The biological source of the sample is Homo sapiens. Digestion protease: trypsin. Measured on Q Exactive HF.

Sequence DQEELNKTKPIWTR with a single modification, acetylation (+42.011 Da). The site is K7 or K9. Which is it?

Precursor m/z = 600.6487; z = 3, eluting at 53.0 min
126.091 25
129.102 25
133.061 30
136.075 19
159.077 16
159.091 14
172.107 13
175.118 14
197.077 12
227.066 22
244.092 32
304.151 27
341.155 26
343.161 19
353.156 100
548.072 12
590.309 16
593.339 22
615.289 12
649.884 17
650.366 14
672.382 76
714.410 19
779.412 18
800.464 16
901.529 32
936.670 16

y6 at 800.464 and y7 at 901.529 can be explained by K7 but not by K9. The position is K7, as in DQEELNK(+42.01)TKPIWTR.

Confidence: 95%
Annotated peaks: 126.091 immonium K(ac)-NH3, 159.091 immonium W, 175.118 y1, 227.066 b2-NH3, 244.092 b2, 593.339 y9++, 649.884 y10++, 672.382 y5, 714.410 y11++, 800.464 y6, 901.529 y7